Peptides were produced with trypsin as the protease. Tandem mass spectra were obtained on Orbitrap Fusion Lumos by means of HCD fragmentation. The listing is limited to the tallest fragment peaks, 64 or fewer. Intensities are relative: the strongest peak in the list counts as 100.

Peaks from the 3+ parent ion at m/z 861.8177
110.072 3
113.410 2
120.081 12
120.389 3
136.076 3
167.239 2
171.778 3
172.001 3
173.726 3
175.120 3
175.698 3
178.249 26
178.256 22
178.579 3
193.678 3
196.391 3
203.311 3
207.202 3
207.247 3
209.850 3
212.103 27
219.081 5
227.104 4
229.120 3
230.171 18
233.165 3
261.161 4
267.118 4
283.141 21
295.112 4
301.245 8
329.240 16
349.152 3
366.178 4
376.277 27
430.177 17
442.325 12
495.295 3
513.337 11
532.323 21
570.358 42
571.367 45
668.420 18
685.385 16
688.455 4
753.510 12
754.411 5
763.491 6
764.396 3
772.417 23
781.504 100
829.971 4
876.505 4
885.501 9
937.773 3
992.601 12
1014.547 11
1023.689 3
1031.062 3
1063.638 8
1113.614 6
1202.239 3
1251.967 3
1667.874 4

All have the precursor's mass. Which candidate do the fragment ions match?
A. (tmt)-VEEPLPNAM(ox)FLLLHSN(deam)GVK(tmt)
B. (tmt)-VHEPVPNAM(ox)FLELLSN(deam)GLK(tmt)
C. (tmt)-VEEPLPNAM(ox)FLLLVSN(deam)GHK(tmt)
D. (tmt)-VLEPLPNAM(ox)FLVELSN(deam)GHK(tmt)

The answer is D, (tmt)-VLEPLPNAM(ox)FLVELSN(deam)GHK(tmt). Matches (b and y ions) = 2 for A, 2 for B, 6 for C and 15 for D.

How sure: very strong, 99%
Peak labels:
- 376.277: y_1
- 513.337: y_2
- 570.358: y_3
- 685.385: y_4
- 772.417: y_5
- 885.501: y_6
- 1014.547: y_7
- 1113.614: y_8
- 329.240: b_1
- 442.325: b_2
- 571.367: b_3
- 668.420: b_4
- 781.504: b_5
- 992.601: b_7
- 1063.638: b_8
- 754.411: y_5-H2O
- 763.491: b_5-H2O
- 301.245: a_1
- 753.510: a_5
- 212.103: internal PN
- 219.081: internal AM(ox)
- 227.104: internal EP
- 229.120: internal VE
- 233.165: internal FL-CO
- 261.161: internal FL
- 267.118: internal M(ox)F-CO
- 283.141: internal PNA
- 295.112: internal M(ox)F
- 430.177: internal PNAM(ox)
- 110.072: immonium H
- 120.081: immonium F
- 230.171: tag ion